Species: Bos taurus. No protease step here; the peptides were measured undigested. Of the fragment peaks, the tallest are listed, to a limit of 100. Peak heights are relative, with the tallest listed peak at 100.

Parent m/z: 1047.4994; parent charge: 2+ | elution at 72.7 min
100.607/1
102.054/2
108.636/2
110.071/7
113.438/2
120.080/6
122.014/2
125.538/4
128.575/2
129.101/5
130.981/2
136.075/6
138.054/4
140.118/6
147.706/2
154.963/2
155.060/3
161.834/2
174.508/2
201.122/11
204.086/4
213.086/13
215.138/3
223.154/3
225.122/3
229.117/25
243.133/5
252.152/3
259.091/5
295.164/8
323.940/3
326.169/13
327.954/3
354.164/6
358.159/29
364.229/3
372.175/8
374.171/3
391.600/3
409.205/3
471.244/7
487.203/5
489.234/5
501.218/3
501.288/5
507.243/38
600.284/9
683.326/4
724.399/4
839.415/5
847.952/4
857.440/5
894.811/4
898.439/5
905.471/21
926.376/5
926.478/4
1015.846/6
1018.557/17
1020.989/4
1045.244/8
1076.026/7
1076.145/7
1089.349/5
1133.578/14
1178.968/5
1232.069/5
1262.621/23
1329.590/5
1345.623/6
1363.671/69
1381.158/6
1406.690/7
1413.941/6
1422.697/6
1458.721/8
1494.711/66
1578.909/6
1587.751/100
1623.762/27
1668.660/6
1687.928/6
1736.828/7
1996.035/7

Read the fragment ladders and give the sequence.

Neutral mass 2092.984 Da (precursor m/z 1047.4994, 2+).

y series, C-terminal residue first, counted from water plus a proton (19.018):
y2 295.164: +276.146 = a gap that fits L/I + Y (order open)
y4 507.243: +212.079 = a gap that fits D + P (order open)
y(n) 905.471: +398.228 = a gap (residues unknown)
y(n) 1018.557: +113.086 = L/I
y(n) 1133.578: +115.021 = D
y(n) 1262.621: +129.043 = E
y(n) 1363.671: +101.050 = T
y(n) 1494.711: +131.040 = M
y(n) 1623.762: +129.051 = E
y(n) 1736.828: +113.066 = L/I
From the last y ion to the intact peptide (MH+): 357.16 = a gap (residues unknown)

b series, read from the N-terminus, beginning at a proton (1.007):
b2 229.117: +228.110 = a gap that fits D + L/I, or E + V, or M + P (order open)
b3 358.159: +129.042 = E
b4 471.244: +113.085 = L/I
b5 600.284: +129.040 = E
b(n) 1345.623: +745.339 = a gap (residues unknown)
b(n) 1458.721: +113.098 = L/I
b(n) 1587.751: +129.030 = E

b 1345.623 plus y 905.471 differs from the neutral mass plus two protons by 156.10 = R

Putting the steps together: <gap 228.110>ELEMTEDLRLE<gap 212.079><gap 276.146>. This is not a full sequence. L stands for leucine or isoleucine, which have the same mass.

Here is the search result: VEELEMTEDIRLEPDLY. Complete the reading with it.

228.110: VE, 228.111 by calculation
212.079: PD, 212.080 by calculation
276.146: LY, 276.147 by calculation
Whole peptide: calculated 2092.987 Da, measured 2092.984.

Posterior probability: 99%
Fragment matches: y_2 = 295.164, y_4 = 507.243, y_7 = 905.471, y_8 = 1018.557, y_9 = 1133.578, y_10 = 1262.621, y_11 = 1363.671, y_12 = 1494.711, y_13 = 1623.762, y_14 = 1736.828, b_2 = 229.117, b_3 = 358.159, b_4 = 471.244, b_5 = 600.284, b_11 = 1345.623, b_12 = 1458.721, b_13 = 1587.751, y_4-H2O = 489.234, a_2 = 201.122, int(PD) = 213.086, int(EL-CO) = 215.138, int(EL-H2O) = 225.122, int(EL) = 243.133, int(EE) = 259.091, int(PDL) = 326.169, int(EEL-H2O) = 354.164, int(EEL) = 372.175, int(LEM) = 374.171, int(EELE) = 501.218, imm(E) = 102.054, imm(Y) = 136.075